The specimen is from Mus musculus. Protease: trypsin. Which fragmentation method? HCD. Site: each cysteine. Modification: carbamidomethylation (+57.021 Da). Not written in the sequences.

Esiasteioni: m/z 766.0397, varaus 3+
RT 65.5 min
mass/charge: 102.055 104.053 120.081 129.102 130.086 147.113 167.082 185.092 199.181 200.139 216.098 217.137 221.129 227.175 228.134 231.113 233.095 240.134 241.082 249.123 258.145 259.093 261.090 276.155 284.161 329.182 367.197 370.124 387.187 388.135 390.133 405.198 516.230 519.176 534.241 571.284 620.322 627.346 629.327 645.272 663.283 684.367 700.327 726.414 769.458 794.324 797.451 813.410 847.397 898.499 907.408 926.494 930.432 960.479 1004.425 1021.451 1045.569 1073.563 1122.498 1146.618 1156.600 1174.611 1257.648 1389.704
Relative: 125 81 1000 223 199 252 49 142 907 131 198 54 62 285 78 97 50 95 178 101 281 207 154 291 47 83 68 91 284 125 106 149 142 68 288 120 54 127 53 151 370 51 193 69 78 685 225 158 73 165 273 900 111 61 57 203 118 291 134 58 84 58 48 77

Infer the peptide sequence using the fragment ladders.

With m/z 766.0397 and charge 3+, the precursor has a neutral mass of 2295.097 Da.

y series (read from the C-terminus; start 19.018, water plus a proton):
y1 147.113: +128.095 = K
y2 276.155: +129.042 = E
y3 405.198: +129.043 = E
y4 534.241: +129.043 = E
y5 663.283: +129.042 = E
y6 794.324: +131.041 = M
y7 907.408: +113.084 = L/I
y8 1021.451: +114.043 = N
y9 1122.498: +101.047 = T
MH+ - last y ion: 1173.61 = a gap (residues unknown)

b-ion ladder, read starting at the N-terminus, from a single proton (1.007):
b2 227.175: +226.168 = a gap consistent with L/I + L/I
b 627.346: +400.171 = a gap (residues unknown)
b 726.414: +99.068 = V
b 797.451: +71.037 = A
b 926.494: +129.043 = E
b 1073.563: +147.069 = F
b 1174.611: +101.048 = T
b 1389.704: +215.093 = possibly N + T, or Q + S

That gives {226.168}{400.171}VAEFTTNLMEEEEK; these steps do not settle the rest. L = Leu or Ile.

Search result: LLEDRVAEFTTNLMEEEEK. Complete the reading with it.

- LL: calculated 226.168, observed 226.168
- EDR: calculated 400.171, observed 400.171
Peptide mass: 2295.094 Da (calculated).

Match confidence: near certain
Explained peaks:
120.081 → F immonium
199.181 → a2
926.494 → b8
794.324 → y6
663.283 → y5
1073.563 → b9
276.155 → y2
534.241 → y4
227.175 → b2
387.187 → y3-H2O
258.145 → y2-H2O
907.408 → y7
147.113 → y1
797.451 → b7
129.102 → y1-H2O
259.093 → internal EE
1021.451 → y8
130.086 → y1-NH3
216.098 → internal TN
241.082 → internal EE-H2O
898.499 → a8
261.090 → internal ME
645.272 → y5-H2O
405.198 → y3
516.230 → y4-H2O
1122.498 → y9
200.139 → internal NL-CO
627.346 → b5
102.055 → E immonium
388.135 → internal EEE
1045.569 → a9
390.133 → internal MEE
249.123 → internal FT
231.113 → internal FT-H2O
370.124 → internal EEE-H2O
1156.600 → b10-H2O
329.182 → internal TNL
104.053 → M immonium
769.458 → a7
228.134 → internal NL
1389.704 → b12
726.414 → b6
519.176 → internal MEEE
221.129 → internal FT-CO
1146.618 → a10
1174.611 → b10
1004.425 → y8-NH3
629.327 → b11-H2O++
233.095 → internal ME-CO
1257.648 → b11-H2O